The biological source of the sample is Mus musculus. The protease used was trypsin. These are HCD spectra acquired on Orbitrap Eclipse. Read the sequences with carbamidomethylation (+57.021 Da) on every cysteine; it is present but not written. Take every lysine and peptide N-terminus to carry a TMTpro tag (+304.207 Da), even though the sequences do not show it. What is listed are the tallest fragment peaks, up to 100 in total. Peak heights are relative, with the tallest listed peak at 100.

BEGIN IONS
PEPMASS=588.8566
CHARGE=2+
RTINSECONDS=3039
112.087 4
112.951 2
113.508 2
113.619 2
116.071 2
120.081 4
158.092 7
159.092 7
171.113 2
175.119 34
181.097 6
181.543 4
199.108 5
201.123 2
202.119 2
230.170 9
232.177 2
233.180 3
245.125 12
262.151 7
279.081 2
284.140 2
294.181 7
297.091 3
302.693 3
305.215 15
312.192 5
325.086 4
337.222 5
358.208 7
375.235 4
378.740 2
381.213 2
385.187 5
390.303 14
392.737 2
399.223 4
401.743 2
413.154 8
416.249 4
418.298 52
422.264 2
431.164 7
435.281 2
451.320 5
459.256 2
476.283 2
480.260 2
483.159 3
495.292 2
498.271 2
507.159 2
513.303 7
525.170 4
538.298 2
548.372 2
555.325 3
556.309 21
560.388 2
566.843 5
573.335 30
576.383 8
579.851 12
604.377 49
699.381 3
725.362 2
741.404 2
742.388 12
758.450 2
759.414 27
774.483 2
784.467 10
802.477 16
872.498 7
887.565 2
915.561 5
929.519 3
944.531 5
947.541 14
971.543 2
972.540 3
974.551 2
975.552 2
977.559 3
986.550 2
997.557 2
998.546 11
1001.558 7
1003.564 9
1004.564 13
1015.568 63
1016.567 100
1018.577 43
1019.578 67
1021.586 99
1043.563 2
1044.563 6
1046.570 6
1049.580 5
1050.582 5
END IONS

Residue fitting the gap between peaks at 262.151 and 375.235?
The gap equals 113.084 and corresponds to leucine or isoleucine (L/I), which has a residue mass of 113.084.

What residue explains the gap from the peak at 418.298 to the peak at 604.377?
That is a gap of 186.079, so it matches tryptophan (W) (residue mass 186.079).

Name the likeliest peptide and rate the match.
LWPTLSR - 0.99

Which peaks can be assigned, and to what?
175.119 = y1; 262.151 = y2; 375.235 = y3; 476.283 = y4; 573.335 = y5; 759.414 = y6; 418.298 = b1; 604.377 = b2; 802.477 = b4; 915.561 = b5; 158.092 = y1-NH3; 245.125 = y2-NH3; 358.208 = y3-NH3; 459.256 = y4-NH3; 555.325 = y5-H2O; 556.309 = y5-NH3; 741.404 = y6-H2O; 742.388 = y6-NH3; 784.467 = b4-H2O; 390.303 = a1; 576.383 = a2; 774.483 = a4; 887.565 = a5; 579.851 = p-H2O²⁺; 294.181 = int. PTL-H2O; 312.192 = int. PTL; 385.187 = int. WPT; 399.223 = int. PTLS; 498.271 = int. WPTL; 112.087 = R-NH3 immonium; 159.092 = W immonium; 305.215 = whole tag

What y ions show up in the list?
y1, y2, y3, y4, y5 and y6.

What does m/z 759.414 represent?
m/z 759.414 is assigned as y6, that is, the last 6 residues (WPTLSR), charge 1+.

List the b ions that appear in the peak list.
b1, b2, b4 and b5.

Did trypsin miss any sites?
None present.